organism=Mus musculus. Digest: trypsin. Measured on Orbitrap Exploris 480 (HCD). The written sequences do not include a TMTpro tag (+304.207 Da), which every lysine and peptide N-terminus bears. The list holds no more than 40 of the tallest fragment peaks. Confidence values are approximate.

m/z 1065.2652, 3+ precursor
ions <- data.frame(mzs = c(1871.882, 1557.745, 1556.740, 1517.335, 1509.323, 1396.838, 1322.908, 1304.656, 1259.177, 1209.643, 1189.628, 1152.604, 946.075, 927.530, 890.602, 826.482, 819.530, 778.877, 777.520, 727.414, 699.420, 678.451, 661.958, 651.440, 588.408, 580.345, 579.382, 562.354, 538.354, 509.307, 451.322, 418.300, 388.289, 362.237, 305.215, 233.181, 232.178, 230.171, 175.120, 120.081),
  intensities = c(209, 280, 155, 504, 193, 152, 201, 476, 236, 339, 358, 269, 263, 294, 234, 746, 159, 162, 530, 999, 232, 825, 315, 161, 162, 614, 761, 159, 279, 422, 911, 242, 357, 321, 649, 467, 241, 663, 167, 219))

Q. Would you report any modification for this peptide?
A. None to report.

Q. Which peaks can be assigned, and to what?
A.
- y1+, 451.322
- y2+, 579.382
- y3+, 678.451
- y4+, 777.520
- y5+, 890.602
- y6+, 1322.908
- y6++, 661.958
- y9++, 819.530
- b1+, 362.237
- b2+, 509.307
- b3+, 580.345
- b4+, 727.414
- b5+, 826.482
- b6+, 927.530
- b8+, 1189.628
- b9+, 1304.656
- b11+, 1556.740
- b11++, 778.877
- b14+, 1871.882
- b15++, 1152.604
- y2-NH3+, 562.354
- a4+, 699.420
- imm F, 120.081
- cleaved tag, 305.215
- b11+ isotope, 1557.745

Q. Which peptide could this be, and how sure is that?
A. GFAFVTFDDHDTVDKIVVQK, probability 99%

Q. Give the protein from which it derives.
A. Heterogeneous nuclear ribonucleoprotein A3 (Hnrnpa3, Q8BG05), residues 168 to 187; the same sequence is also encoded elsewhere (other genes: 1).